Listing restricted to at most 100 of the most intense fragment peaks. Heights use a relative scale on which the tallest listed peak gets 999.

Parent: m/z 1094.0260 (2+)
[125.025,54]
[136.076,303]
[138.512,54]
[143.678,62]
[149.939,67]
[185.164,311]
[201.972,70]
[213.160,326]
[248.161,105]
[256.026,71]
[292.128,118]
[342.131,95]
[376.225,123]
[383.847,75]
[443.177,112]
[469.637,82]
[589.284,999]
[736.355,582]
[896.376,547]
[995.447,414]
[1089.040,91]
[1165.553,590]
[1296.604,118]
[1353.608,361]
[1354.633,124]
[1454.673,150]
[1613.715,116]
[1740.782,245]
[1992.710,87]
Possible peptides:
1. VLYAGAGTTGMGLVC[+57.0215]FPDETK: near certain, 99%
Modifications: carbamidomethylation on C15; Intensity explained: 85%; Cleavages seen: 12 of 20; Source protein: MICOS complex subunit (LOC113492951, A0A7E5VE27); Position in protein: 149-169; Neutral mass: 2186.037 Da; Residues the ladder does not order: V1-L2, G5-T8, G12-L13, P17-E19, T20-K21
Marked peaks:
- y2, 248.161
- y5, 589.284
- y6, 736.355
- y7, 896.376
- y8, 995.447
- y10, 1165.553
- y11, 1296.604
- y12, 1353.608
- y13, 1454.673
- y17, 1740.782
- b2, 213.160
- b3, 376.225
- a2, 185.164
- YAG internal, 292.128
- PDE internal, 342.131
- PDET internal, 443.177
- imm Y, 136.076

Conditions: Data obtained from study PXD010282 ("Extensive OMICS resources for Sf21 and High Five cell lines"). The study's record names Spodoptera frugiperda and Trichoplusia ni. Conditions of this sample: strain: High Five; material: cells; extract: tryptic peptides, high pH reversed-phase prefractionated; method: MaxQuant Andromeda peak list, HCD FTMS. The peptides result from digestion with trypsin. Charge deconvolution was applied to those fragments whose charge was readable.